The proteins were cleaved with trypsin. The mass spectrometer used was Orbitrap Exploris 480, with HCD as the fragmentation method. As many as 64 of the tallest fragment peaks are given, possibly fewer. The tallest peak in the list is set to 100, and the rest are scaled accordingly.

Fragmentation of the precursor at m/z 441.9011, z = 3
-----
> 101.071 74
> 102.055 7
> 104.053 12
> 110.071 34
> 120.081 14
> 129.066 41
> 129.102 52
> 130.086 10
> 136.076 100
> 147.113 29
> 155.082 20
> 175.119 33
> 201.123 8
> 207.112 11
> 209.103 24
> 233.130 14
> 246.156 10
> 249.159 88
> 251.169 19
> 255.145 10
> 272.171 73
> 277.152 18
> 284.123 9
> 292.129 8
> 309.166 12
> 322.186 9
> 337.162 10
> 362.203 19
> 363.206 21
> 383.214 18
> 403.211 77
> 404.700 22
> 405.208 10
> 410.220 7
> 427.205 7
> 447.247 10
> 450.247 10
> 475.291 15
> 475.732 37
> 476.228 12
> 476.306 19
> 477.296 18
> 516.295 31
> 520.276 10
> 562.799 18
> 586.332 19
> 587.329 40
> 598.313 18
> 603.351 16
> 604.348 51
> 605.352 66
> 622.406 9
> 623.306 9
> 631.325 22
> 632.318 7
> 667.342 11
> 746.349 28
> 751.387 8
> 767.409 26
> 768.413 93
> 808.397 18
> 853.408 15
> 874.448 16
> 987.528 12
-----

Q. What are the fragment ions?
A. [(175.119, "y1 +R"), (272.171, "y2 +P"), (403.211, "y3 +M"), (516.295, "y4 +I"), (631.325, "y5 +D"), (746.349, "y6 +D"), (874.448, "y7 +K"), (987.528, "y8 +L"), (562.799, "y9²⁺ +H"), (598.313, "y10²⁺ +A"), (129.066, "b2 +GA"), (337.162, "b4 +AH"), (450.247, "b5 +L"), (808.397, "b8 +KDD"), (404.700, "b8²⁺"), (255.145, "y2-NH3"), (101.071, "a2"), (309.166, "a4"), (322.186, "int(AHL)"), (104.053, "imm M"), (110.071, "imm H")]

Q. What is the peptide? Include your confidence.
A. GAAHLKDDIMPR
Match probability: 99%
Likely also present: IEEGAASGVPGEFHHAR, charge 4, m/z 441.72; its peaks: y2 246.156, y3 383.214, y4 520.276, y5 667.342, y7 853.408